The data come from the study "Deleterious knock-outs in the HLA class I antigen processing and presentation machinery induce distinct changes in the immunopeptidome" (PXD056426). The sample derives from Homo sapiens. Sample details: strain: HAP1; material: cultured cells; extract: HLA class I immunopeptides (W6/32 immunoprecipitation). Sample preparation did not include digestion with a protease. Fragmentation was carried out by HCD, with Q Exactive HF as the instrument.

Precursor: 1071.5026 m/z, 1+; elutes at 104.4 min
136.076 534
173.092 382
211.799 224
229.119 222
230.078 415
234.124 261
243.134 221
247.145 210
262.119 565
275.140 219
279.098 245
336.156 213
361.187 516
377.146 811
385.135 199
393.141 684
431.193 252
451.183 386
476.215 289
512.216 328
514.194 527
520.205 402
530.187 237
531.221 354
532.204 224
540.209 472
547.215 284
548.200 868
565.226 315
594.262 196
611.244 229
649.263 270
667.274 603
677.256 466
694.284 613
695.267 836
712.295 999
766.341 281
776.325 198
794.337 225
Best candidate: TAYDNFVEL
Probability correct: 0.98
Formula: C49H70N10O17 | Precursor mass error: +3.1 ppm | Explained intensity: 55% | Cleavages seen: 5 of 8 | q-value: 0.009 | Protein match: Programmed cell death 6-interacting protein (PDCD6IP, Q8WUM4) | Residues: 658-666 | Species: Homo sapiens
Fragment annotation: 136.076: Y immonium | 173.092: b2 | 243.134: y2-H2O | 336.156: b3 | 361.187: int. NFV | 377.146: int. DNF | 393.141: int. YDN | 451.183: b4 | 476.215: int. DNFV | 540.209: int. YDNF | 547.215: b5-H2O | 548.200: b5-NH3 | 565.226: b5 | 694.284: b6-H2O | 695.267: b6-NH3 | 712.295: b6 | 794.337: b7-NH3